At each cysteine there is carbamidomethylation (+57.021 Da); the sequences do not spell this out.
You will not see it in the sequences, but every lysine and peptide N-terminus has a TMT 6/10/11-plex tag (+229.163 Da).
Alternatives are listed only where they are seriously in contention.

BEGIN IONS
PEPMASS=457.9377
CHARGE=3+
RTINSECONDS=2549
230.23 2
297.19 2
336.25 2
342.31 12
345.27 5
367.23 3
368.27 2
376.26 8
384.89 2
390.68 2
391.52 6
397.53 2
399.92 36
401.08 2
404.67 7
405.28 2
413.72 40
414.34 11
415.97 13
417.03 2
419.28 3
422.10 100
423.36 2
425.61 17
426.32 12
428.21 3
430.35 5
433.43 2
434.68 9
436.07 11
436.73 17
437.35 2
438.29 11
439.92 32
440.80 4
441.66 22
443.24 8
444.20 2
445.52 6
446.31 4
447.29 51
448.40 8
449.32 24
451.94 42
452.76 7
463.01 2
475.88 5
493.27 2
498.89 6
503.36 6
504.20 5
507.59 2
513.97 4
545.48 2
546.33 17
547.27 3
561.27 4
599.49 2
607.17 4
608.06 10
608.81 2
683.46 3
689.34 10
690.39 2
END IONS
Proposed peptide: HHGQHVAK
Estimated confidence: secure, 99%
Bond coverage: 7 of 7
Organism: Rattus norvegicus
Neutral mass: 1370.791 Da
Order not shown by the fragments: none
Assigned peaks:
m/z 376.26: y1
m/z 447.29: y2
m/z 546.33: y3
m/z 683.46: y4
m/z 342.31: y4 2+
m/z 434.68: y6 2+
m/z 503.36: y7 2+
m/z 367.23: b1
m/z 561.27: b3
m/z 689.34: b4
m/z 413.72: b5 2+
m/z 451.94: parent-H2O 3+
m/z 448.40: y2 isotope
m/z 547.27: y3 isotope
m/z 690.39: b4 isotope

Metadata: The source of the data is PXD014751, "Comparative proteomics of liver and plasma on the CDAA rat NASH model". Sample: Rattus norvegicus. Sample details: strain: Han Wistar (RjHan:WI); time: 12 weeks on diet; diet: CDAA and CSAA animals mixed in one TMT plex. Proteins were proteolysed with trypsin. Mass spectrometer Orbitrap Fusion Lumos, fragmentation CID. Fragment m/z values are accurate only to about 0.5.